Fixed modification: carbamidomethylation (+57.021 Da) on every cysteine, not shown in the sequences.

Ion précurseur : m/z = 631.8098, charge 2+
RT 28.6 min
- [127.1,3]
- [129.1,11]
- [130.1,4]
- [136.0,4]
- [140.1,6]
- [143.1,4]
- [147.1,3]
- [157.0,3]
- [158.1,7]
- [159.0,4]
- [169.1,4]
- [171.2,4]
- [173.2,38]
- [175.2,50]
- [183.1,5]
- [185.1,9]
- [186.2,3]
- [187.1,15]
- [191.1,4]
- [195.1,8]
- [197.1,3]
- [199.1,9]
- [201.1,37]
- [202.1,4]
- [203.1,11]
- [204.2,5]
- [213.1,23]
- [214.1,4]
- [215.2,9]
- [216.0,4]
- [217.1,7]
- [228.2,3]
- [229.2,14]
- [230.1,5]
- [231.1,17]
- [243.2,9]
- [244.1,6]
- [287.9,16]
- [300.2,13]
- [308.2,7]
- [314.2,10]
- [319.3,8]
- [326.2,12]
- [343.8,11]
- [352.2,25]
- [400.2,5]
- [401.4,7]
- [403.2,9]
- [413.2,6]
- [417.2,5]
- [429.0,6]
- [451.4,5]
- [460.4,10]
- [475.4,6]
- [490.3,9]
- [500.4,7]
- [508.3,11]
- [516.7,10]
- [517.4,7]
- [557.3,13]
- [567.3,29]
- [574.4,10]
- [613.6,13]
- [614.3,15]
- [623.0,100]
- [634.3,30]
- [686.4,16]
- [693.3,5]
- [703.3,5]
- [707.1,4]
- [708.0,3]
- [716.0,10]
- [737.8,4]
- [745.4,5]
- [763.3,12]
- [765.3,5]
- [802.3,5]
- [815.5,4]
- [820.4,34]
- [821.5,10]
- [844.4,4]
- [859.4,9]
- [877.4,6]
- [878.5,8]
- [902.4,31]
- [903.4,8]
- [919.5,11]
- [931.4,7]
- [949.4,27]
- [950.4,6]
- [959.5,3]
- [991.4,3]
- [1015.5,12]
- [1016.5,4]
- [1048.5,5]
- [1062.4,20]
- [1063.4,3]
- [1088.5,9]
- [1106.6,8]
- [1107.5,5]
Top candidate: ETISEEGWRR
Confidence: 99%
Other possibilities: none
Modifications: none | Molecular formula: C53H83N17O19 | Calculated monoisotopic mass: 1261.6051 Da | Mass error: -0.1 ppm | Explained intensity: 41% | Bond coverage: 7 of 9 | Source protein: Short-chain dehydrogenase/reductase SDR (MSMEI_2476, I7G8P9) | Location: 197-206 | Observed mass: 1261.605 Da | Order taken from the database: S4-E5, W8-R9
Peak labels:
* 175.2 = y1
* 517.4 = y3
* 574.4 = y4
* 703.3 = y5
* 352.2 = y5^2
* 919.5 = y7
* 460.4 = y7^2
* 567.3 = y9^2
* 231.1 = b2
* 1088.5 = b9
* 158.1 = y1-17
* 314.2 = y2-17
* 500.4 = y3-17
* 557.3 = y4-17
* 686.4 = y5-17
* 902.4 = y7-17
* 1015.5 = y8-17
* 213.1 = b2-18
* 326.2 = b3-18
* 413.2 = b4-18
* 203.1 = a2
* 403.2 = a4
* 623.0 = prec-18^2
* 903.4 = y7-17+i
* 1016.5 = y8-17+i

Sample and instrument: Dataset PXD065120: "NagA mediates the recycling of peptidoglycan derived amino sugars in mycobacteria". The material is from Mycolicibacterium smegmatis. Experimental condition: material: whole cells; medium: Middlebrook 7H9; time: mid-exponential phase (OD600 0.8); genotype: wild type. The proteins were cleaved with trypsin. The experiment used Orbitrap Fusion as its mass spectrometer. Fragment tolerance: 0.5 m/z.